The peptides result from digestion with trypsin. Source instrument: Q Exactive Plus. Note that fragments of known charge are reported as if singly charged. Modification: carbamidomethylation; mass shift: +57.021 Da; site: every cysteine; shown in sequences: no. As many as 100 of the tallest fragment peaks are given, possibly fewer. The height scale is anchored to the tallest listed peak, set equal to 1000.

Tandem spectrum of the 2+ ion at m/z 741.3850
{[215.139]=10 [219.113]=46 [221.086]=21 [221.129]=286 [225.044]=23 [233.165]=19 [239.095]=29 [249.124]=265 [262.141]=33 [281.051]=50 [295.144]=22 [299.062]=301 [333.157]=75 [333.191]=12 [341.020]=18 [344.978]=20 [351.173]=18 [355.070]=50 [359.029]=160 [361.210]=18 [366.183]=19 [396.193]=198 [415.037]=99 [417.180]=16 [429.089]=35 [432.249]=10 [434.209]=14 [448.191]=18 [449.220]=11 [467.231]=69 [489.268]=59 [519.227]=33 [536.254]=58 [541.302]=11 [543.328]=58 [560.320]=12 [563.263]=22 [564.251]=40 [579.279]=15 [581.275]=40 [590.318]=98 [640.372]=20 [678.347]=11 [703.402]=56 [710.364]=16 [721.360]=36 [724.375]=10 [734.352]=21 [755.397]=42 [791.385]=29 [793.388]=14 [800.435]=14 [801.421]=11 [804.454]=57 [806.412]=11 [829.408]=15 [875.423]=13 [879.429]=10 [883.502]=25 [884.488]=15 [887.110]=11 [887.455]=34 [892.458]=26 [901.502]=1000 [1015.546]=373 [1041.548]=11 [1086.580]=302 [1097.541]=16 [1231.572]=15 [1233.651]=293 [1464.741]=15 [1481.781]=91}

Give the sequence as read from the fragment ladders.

The precursor sits at m/z 741.3850 with charge 2+, so the neutral mass is 1480.755 Da.

y series, C-terminal residue first, counted from water plus a proton (19.018):
y2 262.141: +243.123 = perhaps D + K, or R + S (order unknown)
y3 361.210: +99.069 = V
y4 432.249: +71.039 = A
y5 489.268: +57.019 = G
y6 590.318: +101.050 = T
y7 703.402: +113.084 = L/I
y8 804.454: +101.052 = T
y9 901.502: +97.048 = P
y10 1015.546: +114.044 = N
y11 1086.580: +71.034 = A
y12 1233.651: +147.071 = F
From the last y ion to the intact peptide (MH+): 248.11 = perhaps F + T (order unknown)

b ladder from the N-terminus, baseline proton = 1.007:
b2 249.124: +248.117 = perhaps F + T (order unknown)
b3 396.193: +147.069 = F
b4 467.231: +71.038 = A
b5 581.275: +114.044 = N
b(n) 892.458: +311.183 = residues left unassigned

These steps get as far as {248.117}FANPTLTGAV{243.123}, leaving the gaps open. Any L could be I.

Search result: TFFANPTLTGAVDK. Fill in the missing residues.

TF weighs 248.116, for the gap of 248.117.
DK weighs 243.122, for the gap of 243.123.
The whole peptide comes to 1480.756 Da, against 1480.755 measured.

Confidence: very strong
Assignments: {"215.139": "internal-TL", "219.113": "internal-FA", "221.129": "a2", "249.124": "b2", "262.141": "y2", "295.144": "internal-FF", "333.157": "internal-FAN", "361.210": "y3", "366.183": "internal-FFA", "396.193": "b3", "432.249": "y4", "449.220": "b4-18", "467.231": "b4", "489.268": "y5", "541.302": "internal-PTLTGA", "563.263": "b5-18", "564.251": "b5-17", "581.275": "b5", "590.318": "y6", "703.402": "y7", "804.454": "y8", "892.458": "b8", "901.502": "y9", "1015.546": "y10", "1086.580": "y11", "1233.651": "y12"}